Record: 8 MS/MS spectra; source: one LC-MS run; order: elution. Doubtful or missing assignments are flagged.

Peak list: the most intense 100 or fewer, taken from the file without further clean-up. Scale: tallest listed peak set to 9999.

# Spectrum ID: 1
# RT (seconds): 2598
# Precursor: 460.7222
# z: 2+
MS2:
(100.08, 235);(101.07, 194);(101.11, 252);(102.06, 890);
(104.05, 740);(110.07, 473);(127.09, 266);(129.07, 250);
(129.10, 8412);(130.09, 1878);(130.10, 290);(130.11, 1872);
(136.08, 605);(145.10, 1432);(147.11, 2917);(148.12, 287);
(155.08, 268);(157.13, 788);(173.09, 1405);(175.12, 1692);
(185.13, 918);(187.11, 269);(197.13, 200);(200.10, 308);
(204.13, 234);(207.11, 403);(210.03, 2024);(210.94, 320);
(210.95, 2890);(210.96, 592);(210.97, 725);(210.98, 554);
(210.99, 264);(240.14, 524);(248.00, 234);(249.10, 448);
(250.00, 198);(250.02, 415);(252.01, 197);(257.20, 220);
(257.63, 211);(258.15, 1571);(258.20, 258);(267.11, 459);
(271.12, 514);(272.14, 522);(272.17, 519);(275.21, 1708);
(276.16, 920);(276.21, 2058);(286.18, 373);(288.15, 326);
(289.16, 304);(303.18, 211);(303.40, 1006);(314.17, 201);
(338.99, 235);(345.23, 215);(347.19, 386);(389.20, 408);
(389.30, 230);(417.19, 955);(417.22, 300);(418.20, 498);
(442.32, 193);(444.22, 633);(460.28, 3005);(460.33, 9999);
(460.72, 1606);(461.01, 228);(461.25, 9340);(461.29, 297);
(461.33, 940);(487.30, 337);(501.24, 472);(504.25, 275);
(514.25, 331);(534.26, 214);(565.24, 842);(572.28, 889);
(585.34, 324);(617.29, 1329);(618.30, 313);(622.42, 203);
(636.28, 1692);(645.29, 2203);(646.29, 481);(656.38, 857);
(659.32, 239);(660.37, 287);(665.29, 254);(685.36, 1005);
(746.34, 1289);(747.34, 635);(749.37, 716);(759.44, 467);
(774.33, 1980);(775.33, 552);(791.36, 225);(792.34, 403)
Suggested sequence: MREPMEK, probable
Fragment assignments: 129.10 = y1-H2O, 147.11 = y1, 645.29 = b5, 774.33 = b6, 130.09 = y1-NH3, 130.11 = y1-H2O 13C, 460.72 = prec++, 258.15 = y2-H2O, 617.29 = a5, 746.34 = a6, 417.19 = b3, 276.16 = y2, 102.06 = E immonium, 104.05 = M immonium, 775.33 = b6 13C, 271.12 = b2-NH3, 646.29 = b5 13C, 389.20 = a3, 514.25 = b4, 288.15 = b2, 618.30 = a5 13C, 148.12 = y1 13C, 504.25 = y4, 101.11 = K immonium, 257.63 = b4++
Likely interfering peptide: TALAM[+15.9949]GADR (2+), giving 173.09 = b2, 175.12 = y1, 286.18 = b3, 418.20 = y4, 565.24 = y5, 636.28 = y6, 747.34 = b8, 749.37 = y7

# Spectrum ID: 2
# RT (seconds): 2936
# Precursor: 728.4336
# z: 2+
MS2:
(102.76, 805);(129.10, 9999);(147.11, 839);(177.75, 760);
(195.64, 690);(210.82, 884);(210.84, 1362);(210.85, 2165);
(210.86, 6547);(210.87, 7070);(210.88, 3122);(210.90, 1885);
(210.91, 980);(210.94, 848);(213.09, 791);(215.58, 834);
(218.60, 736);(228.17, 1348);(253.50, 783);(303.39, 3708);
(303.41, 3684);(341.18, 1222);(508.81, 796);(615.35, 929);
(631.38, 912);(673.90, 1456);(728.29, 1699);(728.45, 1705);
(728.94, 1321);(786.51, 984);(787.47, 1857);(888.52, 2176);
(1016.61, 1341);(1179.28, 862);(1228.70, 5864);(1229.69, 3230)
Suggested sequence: VKPDKTGVVTQGVK, probable
Fragment assignments: 129.10 = y1-H2O, 1228.70 = y12, 1229.69 = y12 13C, 888.52 = y9, 787.47 = y8, 228.17 = b2, 1016.61 = y10, 341.18 = int KPD, 631.38 = y6, 147.11 = y1, 508.81 = y10++

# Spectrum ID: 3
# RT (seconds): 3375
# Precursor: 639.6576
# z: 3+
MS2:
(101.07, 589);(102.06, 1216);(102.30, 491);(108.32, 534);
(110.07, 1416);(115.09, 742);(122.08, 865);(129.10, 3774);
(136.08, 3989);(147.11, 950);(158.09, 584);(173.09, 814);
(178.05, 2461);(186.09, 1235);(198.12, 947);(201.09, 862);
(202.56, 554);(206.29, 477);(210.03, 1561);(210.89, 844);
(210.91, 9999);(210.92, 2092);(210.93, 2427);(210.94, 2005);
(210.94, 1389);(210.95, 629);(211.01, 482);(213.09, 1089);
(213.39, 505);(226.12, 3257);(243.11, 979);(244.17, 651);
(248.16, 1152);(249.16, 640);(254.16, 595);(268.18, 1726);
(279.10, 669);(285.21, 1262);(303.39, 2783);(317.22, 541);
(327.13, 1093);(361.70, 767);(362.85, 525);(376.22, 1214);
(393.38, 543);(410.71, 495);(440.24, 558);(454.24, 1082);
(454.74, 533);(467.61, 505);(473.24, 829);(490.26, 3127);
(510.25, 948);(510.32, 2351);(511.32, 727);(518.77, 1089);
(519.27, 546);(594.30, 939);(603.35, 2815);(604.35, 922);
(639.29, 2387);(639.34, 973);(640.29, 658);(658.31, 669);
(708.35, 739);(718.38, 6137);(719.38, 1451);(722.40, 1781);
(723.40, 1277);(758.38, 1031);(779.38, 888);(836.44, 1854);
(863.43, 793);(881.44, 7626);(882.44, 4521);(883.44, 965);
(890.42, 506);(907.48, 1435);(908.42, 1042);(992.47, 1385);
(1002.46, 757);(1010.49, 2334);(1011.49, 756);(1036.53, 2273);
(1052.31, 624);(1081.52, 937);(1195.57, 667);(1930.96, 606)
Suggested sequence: KRPQPDNAEYDINQTK, secure
Fragment assignments: 881.44 = y7, 718.38 = y6, 882.44 = y7 13C, 136.08 = Y immonium, 129.10 = y1-H2O, 226.12 = int PQ, 490.26 = y4, 603.35 = y5, 510.32 = b4, 1010.49 = y8, 1036.53 = b9, 836.44 = b7, 722.40 = b6, 268.18 = b2-NH3, 719.38 = y6 13C, 907.48 = b8, 992.47 = y8-H2O, 723.40 = b6 13C, 285.21 = b2, 186.09 = int NA, 102.06 = E immonium, 376.22 = y3, 248.16 = y2, 327.13 = int PDN, 213.09 = int PD, 518.77 = b9++, 454.24 = b8++, 243.11 = int NQ, 883.44 = y7 13C2, 147.11 = y1, 510.25 = b9-NH3++, 198.12 = int PQ-CO, 1081.52 = y9, 604.35 = y5 13C, 201.09 = int AE, 473.24 = y4-NH3, 173.09 = int AE-CO, 863.43 = y7-H2O, 361.70 = b6++, 1011.49 = y8 13C, 511.32 = b4 13C, 279.10 = int YD, 1195.57 = y10, 254.16 = int RP, 101.07 = Q immonium, 158.09 = int NA-CO, 519.27 = b9++ 13C, 454.74 = b8++ 13C

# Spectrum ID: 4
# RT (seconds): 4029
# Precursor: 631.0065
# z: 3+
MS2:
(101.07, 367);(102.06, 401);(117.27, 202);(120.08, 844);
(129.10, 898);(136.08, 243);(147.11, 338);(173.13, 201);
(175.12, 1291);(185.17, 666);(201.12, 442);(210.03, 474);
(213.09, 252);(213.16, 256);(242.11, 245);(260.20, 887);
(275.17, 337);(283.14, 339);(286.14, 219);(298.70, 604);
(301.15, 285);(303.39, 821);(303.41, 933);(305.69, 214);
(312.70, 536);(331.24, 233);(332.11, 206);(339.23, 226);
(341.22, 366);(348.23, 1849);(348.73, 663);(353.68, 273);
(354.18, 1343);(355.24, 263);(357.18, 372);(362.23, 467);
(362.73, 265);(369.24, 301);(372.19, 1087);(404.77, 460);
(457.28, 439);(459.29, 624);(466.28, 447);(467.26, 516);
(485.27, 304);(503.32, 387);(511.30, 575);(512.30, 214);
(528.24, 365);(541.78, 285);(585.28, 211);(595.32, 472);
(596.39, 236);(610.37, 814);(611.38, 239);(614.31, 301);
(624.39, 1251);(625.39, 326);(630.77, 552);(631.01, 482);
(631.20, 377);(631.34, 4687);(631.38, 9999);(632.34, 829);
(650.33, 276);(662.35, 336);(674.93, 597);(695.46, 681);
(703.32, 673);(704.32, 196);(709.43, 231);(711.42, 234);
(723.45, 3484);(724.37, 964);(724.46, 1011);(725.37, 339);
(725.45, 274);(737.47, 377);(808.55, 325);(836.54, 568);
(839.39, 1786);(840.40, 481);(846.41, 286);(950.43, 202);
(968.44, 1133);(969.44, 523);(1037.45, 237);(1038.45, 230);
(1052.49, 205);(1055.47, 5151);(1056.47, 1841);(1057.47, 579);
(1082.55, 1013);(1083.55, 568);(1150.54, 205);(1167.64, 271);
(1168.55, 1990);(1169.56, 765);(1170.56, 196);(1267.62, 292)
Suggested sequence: RKPEIVISEDEEYKR, secure
Fragment assignments: 1055.47 = y8, 723.45 = b6, 1168.55 = y9, 1056.47 = y8 13C, 839.39 = y6, 175.12 = y1, 624.39 = b5, 968.44 = y7, 724.46 = b6 13C, 724.37 = y5, 1169.56 = y9 13C, 695.46 = a6, 185.17 = int IV-CO, 1057.47 = y8 13C2, 511.30 = b4, 836.54 = b7, 312.70 = b5++, 969.44 = y7 13C, 631.01 = prec+++, 840.40 = y6 13C, 595.32 = y4, 362.23 = b6++, 466.28 = y3, 201.12 = int IS, 102.06 = E immonium, 528.24 = y8++, 725.37 = y5 13C, 625.39 = b5 13C, 808.55 = a7, 1267.62 = y10, 725.45 = b6 13C2, 353.68 = y5-H2O++, 1167.64 = b10, 362.73 = b6++ 13C, 213.16 = int IV, 136.08 = Y immonium, 596.39 = a5, 512.30 = b4 13C, 332.11 = int SED, 1150.54 = y9-H2O, 950.43 = y7-H2O, 173.13 = int IS-CO, 1170.56 = y9 13C2

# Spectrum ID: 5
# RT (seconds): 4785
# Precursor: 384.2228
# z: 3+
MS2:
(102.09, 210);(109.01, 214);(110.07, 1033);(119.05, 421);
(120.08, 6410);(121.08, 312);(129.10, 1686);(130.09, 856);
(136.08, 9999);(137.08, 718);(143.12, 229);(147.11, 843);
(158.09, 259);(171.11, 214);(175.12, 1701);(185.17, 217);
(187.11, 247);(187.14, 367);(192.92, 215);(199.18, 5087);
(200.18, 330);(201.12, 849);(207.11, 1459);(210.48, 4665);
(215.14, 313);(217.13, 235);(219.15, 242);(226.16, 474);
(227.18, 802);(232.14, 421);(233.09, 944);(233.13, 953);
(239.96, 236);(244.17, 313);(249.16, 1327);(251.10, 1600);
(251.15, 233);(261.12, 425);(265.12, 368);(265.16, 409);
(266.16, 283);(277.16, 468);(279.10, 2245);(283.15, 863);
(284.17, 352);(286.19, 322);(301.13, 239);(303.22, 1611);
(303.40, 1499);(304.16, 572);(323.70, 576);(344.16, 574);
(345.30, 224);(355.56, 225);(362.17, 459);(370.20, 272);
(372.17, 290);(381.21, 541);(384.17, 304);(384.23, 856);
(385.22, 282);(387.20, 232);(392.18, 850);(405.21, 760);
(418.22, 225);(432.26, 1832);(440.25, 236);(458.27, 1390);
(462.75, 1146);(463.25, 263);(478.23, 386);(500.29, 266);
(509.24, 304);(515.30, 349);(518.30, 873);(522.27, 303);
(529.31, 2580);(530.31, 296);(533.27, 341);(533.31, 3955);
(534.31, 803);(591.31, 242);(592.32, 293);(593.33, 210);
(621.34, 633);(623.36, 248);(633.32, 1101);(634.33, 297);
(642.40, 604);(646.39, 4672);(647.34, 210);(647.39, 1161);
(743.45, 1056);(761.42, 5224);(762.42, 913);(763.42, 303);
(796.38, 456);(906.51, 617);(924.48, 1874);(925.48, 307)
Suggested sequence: LLYISTLDGR, favoured
Fragment assignments: 136.08 = Y immonium, 761.42 = y7, 199.18 = a2, 924.48 = y8, 175.12 = y1, 462.75 = y8++, 762.42 = y7 13C, 227.18 = b2, 137.08 = Y immonium 13C, 381.21 = y7++, 232.14 = y2, 200.18 = a2 13C, 925.48 = y8 13C, 763.42 = y7 13C2, 463.25 = y8++ 13C, 158.09 = y1-NH3
Likely interfering peptide: FPYTIPEKR (3+), giving 303.22 = y2, 432.26 = y3, 509.24 = b4, 529.31 = y4, 642.40 = y5, 906.51 = y7

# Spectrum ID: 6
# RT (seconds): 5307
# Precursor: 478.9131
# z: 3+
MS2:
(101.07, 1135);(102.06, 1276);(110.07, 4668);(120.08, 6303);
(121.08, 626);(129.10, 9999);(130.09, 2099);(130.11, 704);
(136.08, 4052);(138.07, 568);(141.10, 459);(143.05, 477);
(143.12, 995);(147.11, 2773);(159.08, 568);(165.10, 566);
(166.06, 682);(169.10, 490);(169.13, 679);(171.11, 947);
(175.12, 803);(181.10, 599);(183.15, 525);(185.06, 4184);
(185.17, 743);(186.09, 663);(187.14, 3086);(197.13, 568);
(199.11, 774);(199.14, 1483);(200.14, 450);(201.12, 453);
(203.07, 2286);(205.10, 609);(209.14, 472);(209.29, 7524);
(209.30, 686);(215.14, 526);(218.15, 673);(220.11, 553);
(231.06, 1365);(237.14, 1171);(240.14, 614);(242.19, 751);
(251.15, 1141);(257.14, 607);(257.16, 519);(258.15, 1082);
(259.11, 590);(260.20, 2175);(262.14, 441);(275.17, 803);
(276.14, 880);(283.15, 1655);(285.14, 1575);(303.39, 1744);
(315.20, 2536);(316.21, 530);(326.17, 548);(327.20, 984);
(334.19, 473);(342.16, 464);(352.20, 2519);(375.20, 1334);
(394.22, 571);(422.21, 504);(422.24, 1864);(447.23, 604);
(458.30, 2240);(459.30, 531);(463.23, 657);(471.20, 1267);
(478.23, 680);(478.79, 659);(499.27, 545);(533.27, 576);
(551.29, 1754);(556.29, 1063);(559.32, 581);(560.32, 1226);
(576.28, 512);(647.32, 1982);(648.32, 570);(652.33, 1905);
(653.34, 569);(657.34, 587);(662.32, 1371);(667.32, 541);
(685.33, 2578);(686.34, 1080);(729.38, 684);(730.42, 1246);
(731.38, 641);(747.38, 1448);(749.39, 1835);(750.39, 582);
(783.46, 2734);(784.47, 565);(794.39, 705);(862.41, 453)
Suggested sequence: TLHFGEPTEFQK isolated at M+1, probable
Fragment assignments: 129.10 = y1-H2O, 120.08 = F immonium, 110.07 = H immonium, 187.14 = a2, 147.11 = y1, 685.33 = b6, 352.20 = b3, 130.09 = y1-NH3, 652.33 = y5, 422.24 = y3, 749.39 = y6, 551.29 = y4, 375.20 = y6++, 102.06 = E immonium, 471.20 = int HFGE, 101.07 = Q immonium, 258.15 = y2-NH3, 686.34 = b6 13C, 556.29 = b5, 275.17 = y2, 130.11 = y1-H2O 13C, 731.38 = y6-H2O, 121.08 = F immonium 13C, 657.34 = a6, 750.39 = y6 13C, 533.27 = y4-H2O, 653.34 = y5 13C, 197.13 = b2-H2O, 499.27 = b4, 667.32 = b6-H2O, 215.14 = b2, 257.16 = y2-H2O, 334.19 = b3-H2O, 342.16 = int HFG

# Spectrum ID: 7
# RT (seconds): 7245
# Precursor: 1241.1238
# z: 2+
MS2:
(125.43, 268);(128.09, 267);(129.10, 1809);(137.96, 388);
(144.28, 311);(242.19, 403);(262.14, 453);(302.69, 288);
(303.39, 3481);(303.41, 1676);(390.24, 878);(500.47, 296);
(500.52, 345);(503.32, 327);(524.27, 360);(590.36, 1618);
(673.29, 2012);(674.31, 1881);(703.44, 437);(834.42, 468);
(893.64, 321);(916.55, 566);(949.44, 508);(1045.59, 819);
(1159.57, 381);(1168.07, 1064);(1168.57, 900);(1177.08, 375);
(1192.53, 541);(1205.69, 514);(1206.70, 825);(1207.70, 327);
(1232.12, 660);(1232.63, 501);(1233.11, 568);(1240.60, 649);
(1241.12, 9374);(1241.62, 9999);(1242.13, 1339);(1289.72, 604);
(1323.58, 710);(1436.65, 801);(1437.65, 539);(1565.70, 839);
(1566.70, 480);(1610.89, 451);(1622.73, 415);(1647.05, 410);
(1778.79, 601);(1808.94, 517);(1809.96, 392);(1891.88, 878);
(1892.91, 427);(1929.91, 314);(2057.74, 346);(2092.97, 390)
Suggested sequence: TREGNDLYNEMIEGGVISLKDK, secure
Fragment assignments: 1241.62 = prec++ 13C, 1241.12 = prec++, 673.29 = b6, 129.10 = y1-H2O, 590.36 = y5, 1242.13 = prec++ 13C2, 1168.07 = b21++, 1168.57 = b21++ 13C, 1891.88 = b17, 390.24 = y3, 1565.70 = b13, 1045.59 = y10, 1436.65 = b12, 1323.58 = b11, 1232.12 = prec-H2O++, 1289.72 = y12, 1778.79 = b16, 916.55 = y9, 1192.53 = b10, 1437.65 = b12 13C, 1808.94 = y16, 949.44 = b8, 1232.63 = prec-H2O++ 13C, 1566.70 = b13 13C, 262.14 = y2, 703.44 = y6, 1622.73 = b14, 242.19 = int LK, 1809.96 = y16 13C, 1159.57 = b21-NH3++, 503.32 = y4

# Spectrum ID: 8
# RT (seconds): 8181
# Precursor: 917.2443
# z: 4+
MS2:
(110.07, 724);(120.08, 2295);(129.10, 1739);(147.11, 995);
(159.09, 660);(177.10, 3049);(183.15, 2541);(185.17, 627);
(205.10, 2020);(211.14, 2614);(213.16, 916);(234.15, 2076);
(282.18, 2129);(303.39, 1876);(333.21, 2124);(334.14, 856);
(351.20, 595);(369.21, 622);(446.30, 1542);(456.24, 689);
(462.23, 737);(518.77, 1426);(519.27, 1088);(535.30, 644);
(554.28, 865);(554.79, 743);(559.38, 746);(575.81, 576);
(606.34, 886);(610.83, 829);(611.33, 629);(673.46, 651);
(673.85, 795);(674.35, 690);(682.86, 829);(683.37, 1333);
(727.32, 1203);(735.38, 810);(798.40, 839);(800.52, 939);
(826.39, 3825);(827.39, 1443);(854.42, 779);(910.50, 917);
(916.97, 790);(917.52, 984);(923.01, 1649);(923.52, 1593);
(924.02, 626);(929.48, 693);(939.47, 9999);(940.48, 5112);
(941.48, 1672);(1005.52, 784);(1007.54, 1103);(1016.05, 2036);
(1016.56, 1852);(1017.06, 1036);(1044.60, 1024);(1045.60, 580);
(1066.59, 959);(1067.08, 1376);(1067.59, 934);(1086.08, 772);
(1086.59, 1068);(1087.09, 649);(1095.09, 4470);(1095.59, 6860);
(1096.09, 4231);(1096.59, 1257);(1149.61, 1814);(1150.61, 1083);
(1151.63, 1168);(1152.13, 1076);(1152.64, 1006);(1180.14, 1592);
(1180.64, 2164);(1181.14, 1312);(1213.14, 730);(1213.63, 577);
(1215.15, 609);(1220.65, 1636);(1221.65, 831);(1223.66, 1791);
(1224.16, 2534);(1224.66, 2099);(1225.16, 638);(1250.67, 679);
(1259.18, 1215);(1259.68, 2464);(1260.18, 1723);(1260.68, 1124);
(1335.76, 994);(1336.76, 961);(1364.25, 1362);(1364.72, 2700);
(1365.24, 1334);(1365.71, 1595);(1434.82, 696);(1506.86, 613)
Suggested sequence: GFEAGQHVIPLASGLGTWTTHAVYKEDQLLIVSK, secure
Fragment assignments: 939.47 = b9, 1095.59 = y19++ 13C, 940.48 = b9 13C, 1095.09 = y19++, 1096.09 = y19++ 13C2, 826.39 = b8, 177.10 = a2, 211.14 = int IP, 183.15 = int IP-CO, 1224.16 = y22++ 13C, 1259.68 = y23++ 13C, 120.08 = F immonium, 1180.64 = y21++ 13C, 282.18 = int PLA, 333.21 = y3, 1224.66 = y22++ 13C2, 234.15 = y2, 1016.05 = y17++, 205.10 = b2, 1016.56 = y17++ 13C, 1149.61 = b11, 1223.66 = y22++, 129.10 = y1-H2O, 1260.18 = y23++ 13C2, 941.48 = b9 13C2, 923.01 = y16++, 1220.65 = b12, 923.52 = y16++ 13C, 1180.14 = y21++, 446.30 = y4, 827.39 = b8 13C, 518.77 = b10++, 1364.25 = y25++, 1181.14 = y21++ 13C2, 1096.59 = y19++ 13C3, 1259.18 = y23++, 727.32 = b7, 1151.63 = y20++, 1260.68 = y23++ 13C3, 1007.54 = y17-NH3++, 519.27 = b10++ 13C, 1150.61 = b11 13C, 1152.13 = y20++ 13C, 1017.06 = y17++ 13C2, 1044.60 = y9, 1152.64 = y20++ 13C2, 147.11 = y1, 1335.76 = y11, 1336.76 = y11 13C, 800.52 = y7, 213.16 = int VI, 334.14 = b3, 798.40 = a8, 1221.65 = b12 13C, 610.83 = b12++, 682.86 = b14++, 673.85 = b14-H2O++, 1086.08 = y19-H2O++, 559.38 = y5, 110.07 = H immonium, 1434.82 = y12, 674.35 = b14-H2O++ 13C, 1250.67 = y23-NH3++, 159.09 = W immonium, 1225.16 = y22++ 13C3, 611.33 = b12++ 13C, 185.17 = int VI-CO, 924.02 = y16++ 13C2, 369.21 = int PLAS, 1215.15 = y22-NH3++, 1045.60 = y9 13C

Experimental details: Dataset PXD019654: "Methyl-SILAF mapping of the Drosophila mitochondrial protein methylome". Sample origin: Drosophila melanogaster. The protease here was trypsin. Fragmentation = HCD.